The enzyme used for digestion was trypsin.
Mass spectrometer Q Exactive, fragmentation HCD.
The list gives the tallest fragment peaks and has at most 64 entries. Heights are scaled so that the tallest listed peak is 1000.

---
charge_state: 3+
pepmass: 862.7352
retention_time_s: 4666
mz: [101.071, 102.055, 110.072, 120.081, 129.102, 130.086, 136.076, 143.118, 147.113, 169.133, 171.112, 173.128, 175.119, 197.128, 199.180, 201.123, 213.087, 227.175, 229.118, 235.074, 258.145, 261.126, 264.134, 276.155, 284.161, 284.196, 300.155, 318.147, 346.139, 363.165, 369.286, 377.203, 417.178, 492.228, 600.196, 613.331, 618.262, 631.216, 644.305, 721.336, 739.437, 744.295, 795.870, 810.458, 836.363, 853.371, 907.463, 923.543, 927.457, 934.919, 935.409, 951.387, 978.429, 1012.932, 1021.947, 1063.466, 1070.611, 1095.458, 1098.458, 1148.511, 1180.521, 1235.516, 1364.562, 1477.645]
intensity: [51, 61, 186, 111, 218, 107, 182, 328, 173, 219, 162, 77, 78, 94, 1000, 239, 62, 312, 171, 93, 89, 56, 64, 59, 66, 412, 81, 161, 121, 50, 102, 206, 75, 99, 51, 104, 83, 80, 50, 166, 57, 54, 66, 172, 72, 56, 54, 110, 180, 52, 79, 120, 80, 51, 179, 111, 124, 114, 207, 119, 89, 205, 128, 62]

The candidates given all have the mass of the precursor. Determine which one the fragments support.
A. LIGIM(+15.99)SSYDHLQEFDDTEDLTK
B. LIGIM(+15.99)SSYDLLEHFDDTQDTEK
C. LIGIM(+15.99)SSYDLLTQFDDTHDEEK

Selected: B, LIGIM(+15.99)SSYDLLEHFDDTQDTEK. b and y ions with a match: 10 for A, 21 for B and 13 for C.

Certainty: 99%
Fragment ions: 101.071 (immonium Q); 102.055 (immonium E); 110.072 (immonium H); 120.081 (immonium F); 129.102 (y_1-H2O); 130.086 (y_1-NH3); 136.076 (immonium Y); 143.118 (internal IG-CO); 147.113 (y_1); 171.112 (internal IG); 199.180 (a_2); 201.123 (internal DL-CO); 227.175 (b_2); 229.118 (internal DL); 235.074 (internal M(+15.99)S); 258.145 (y_2-H2O); 261.126 (internal IM(+15.99)); 276.155 (y_2); 284.196 (b_3); 318.147 (internal GIM(+15.99)); 377.203 (y_3); 492.228 (y_4); 613.331 (b_6-H2O); 618.262 (y_10++); 721.336 (y_6); 795.870 (y_13++); 836.363 (y_7); 853.371 (y_14++); 934.919 (y_15++); 951.387 (y_8); 978.429 (y_16++); 1012.932 (y_17-H2O++); 1021.947 (y_17++); 1063.466 (y_18-CH4SO++); 1095.458 (y_18++); 1098.458 (y_9); 1148.511 (y_20-CH4SO++); 1180.521 (y_20++); 1235.516 (y_10); 1364.562 (y_11); 1477.645 (y_12)